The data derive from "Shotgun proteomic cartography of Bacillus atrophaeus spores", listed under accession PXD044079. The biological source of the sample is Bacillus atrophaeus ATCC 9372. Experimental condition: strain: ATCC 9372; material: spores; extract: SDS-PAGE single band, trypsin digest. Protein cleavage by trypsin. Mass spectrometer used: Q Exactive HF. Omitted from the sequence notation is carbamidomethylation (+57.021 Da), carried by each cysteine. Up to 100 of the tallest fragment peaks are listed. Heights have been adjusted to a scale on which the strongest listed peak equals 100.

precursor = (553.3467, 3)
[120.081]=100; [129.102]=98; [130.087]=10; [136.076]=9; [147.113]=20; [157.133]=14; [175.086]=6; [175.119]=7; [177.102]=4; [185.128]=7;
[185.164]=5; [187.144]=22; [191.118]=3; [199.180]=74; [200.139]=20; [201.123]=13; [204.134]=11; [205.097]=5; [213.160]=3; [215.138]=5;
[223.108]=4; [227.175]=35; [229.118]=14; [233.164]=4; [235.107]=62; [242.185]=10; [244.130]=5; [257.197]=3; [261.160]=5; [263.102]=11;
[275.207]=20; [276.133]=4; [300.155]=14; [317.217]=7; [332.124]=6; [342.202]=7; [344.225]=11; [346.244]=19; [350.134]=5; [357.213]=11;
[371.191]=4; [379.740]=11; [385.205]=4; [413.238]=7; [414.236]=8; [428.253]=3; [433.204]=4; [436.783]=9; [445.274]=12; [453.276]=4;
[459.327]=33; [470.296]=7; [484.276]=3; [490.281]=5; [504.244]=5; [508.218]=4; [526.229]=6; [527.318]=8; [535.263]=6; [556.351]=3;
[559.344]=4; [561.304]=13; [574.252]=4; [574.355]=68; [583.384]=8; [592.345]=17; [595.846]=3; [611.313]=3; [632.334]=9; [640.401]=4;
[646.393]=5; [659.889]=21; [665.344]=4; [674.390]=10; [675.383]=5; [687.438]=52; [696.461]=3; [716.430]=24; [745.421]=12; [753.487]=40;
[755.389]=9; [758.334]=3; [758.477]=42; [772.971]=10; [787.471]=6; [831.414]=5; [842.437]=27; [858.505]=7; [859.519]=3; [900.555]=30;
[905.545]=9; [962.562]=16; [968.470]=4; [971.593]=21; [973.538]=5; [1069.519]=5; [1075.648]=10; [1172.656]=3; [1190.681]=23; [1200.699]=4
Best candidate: LLLKDLGFALDLAKK
Posterior probability: 0.99
Formula: C79H136N18O20
Monoisotopic mass: 1657.0178 Da
Intensity explained: 71%
Bonds covered: 14 of 14
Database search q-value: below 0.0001
Protein: 3-hydroxyisobutyrate dehydrogenase (BATR1942_02815, A0ABM5LUM6)
Residues: 238-252
Species: Bacillus atrophaeus
Residues whose order the peaks leave open: none
Assigned peaks: 120.081 (imm. F), 129.102 (y1-18), 130.087 (y1-17), 147.113 (y1), 157.133 (internal AL-28), 177.102 (internal GF-28), 185.128 (internal AL), 199.180 (a2), 200.139 (internal AK), 201.123 (internal DL-28), 205.097 (internal GF), 227.175 (b2), 229.118 (internal DL), 242.185 (internal LK), 244.130 (internal KD), 257.197 (y2-18), 275.207 (y2), 276.133 (internal GFA), 300.155 (internal ALD), 342.202 (internal LDL), 344.225 (y6(2+)), 346.244 (y3), 357.213 (internal LKD), 379.740 (y7(2+)), 413.238 (internal ALDL), 414.236 (internal KDLG), 428.253 (internal DLAK), 433.204 (internal DLGF), 453.276 (y8(2+)), 459.327 (y4), 470.296 (internal LLKD), 556.351 (y5-18), 574.355 (y5), 583.384 (b5), 595.846 (y11(2+)), 659.889 (y12(2+)), 687.438 (y6), 696.461 (b6), 716.430 (y13(2+)), 753.487 (b7), 758.477 (y7), 772.971 (y14(2+)), 900.555 (b8), 905.545 (y8), 962.562 (y9), 971.593 (b9), 1075.648 (y10), 1172.656 (y11-18), 1190.681 (y11)